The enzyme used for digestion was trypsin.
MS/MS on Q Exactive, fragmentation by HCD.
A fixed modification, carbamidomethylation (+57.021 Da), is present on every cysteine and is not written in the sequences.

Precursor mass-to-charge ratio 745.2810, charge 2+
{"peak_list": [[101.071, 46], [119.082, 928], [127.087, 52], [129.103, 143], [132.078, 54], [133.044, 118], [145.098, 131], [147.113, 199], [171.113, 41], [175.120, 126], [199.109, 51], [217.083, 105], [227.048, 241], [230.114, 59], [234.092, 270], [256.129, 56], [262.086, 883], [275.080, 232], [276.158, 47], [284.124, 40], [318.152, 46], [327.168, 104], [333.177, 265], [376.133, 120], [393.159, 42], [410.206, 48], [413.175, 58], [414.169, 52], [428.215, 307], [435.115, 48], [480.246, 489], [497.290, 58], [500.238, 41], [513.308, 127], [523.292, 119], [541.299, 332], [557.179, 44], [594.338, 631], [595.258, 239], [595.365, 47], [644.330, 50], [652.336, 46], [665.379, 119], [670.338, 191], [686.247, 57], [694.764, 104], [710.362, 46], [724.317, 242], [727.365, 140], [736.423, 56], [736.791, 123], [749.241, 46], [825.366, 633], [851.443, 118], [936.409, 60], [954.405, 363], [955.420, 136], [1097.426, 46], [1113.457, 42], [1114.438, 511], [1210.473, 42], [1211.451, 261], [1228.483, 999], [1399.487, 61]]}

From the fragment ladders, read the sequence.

The 2+ precursor ion, m/z 745.2810, has neutral mass 1488.547 Da.

Beginning at water plus a proton (19.018), read the y ions from the C-terminus:
y1 147.113: +128.095 = K
y2 276.158: +129.045 = E
y3 333.177: +57.019 = G
y4 480.246: +147.069 = F
y6 724.317: +244.071 = perhaps D + E, or M(+15.99) + P (order unknown)
y7 825.366: +101.049 = T
y8 954.405: +129.039 = E
y9 1114.438: +160.033 = C(+57.02)
y10 1228.483: +114.045 = N
From the last y ion to the intact peptide (MH+): 261.07 = perhaps C(+57.02) + T, or M(+15.99) + N (order unknown)

The b ions, taken from the N-terminus, build up from a proton (1.007):
b2 262.086: +261.079 = perhaps C(+57.02) + T, or M(+15.99) + N (order unknown)
b3 376.133: +114.047 = N

Putting the steps together: <gap 261.079>NCET<gap 244.071>FGEK. This is not a full sequence.

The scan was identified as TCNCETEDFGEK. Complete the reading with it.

261.079 = TC[Carbamidomethyl] (calculated 261.078)
244.071 = ED (calculated 244.070)
The peptide's calculated mass is 1488.550 Da.

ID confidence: almost certain, 99%
Assigned peaks: 147.113 (y1) | 276.158 (y2) | 333.177 (y3) | 480.246 (y4) | 724.317 (y6) | 825.366 (y7) | 954.405 (y8) | 1114.438 (y9) | 1228.483 (y10) | 694.764 (y11^2+) | 262.086 (b2) | 376.133 (b3) | 129.103 (y1-H2O) | 1210.473 (y10-H2O) | 1211.451 (y10-NH3) | 686.247 (y11-NH3^2+) | 234.092 (a2) | 275.080 (CN internal) | 435.115 (CNC internal) | 133.044 (Imm-C(cam))